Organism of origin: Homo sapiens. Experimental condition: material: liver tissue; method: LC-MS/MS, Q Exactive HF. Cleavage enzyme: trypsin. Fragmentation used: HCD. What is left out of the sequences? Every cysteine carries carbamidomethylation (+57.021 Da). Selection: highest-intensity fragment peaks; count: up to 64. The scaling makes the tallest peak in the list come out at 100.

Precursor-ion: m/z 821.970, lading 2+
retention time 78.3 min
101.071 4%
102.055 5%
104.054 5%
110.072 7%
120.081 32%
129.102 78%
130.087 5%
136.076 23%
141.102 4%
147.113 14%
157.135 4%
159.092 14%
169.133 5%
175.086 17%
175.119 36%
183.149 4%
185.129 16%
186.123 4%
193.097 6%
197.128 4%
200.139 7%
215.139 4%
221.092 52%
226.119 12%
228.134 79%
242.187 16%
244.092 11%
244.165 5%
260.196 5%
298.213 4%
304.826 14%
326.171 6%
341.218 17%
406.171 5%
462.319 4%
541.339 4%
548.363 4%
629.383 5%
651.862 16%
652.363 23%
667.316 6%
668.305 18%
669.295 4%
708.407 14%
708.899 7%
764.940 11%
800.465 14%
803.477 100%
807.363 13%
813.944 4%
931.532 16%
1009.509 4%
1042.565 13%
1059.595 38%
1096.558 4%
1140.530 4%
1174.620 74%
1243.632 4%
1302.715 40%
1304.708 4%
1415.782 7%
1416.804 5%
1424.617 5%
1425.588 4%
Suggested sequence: [Carbamyl]-ALLKDQQPGTFLLR
Confidence: 99%
Mods: carbamylation on the N-terminus
Species: Homo sapiens
Peak identities: y1 (175.12), y7 (803.48), y8 (931.53), y9 (1059.60), y10 (1174.62), y11 (1302.72), y11 2+ (651.86), y12 2+ (708.41), y13 2+ (764.94), b2 (228.13), b3 (341.22), y9-NH3 (1042.57), a2 (200.14), internal QP (226.12), internal LK (242.19), internal DQ (244.09), imm(Q) (101.07), imm(F) (120.08), y11 2+ isotope (652.36)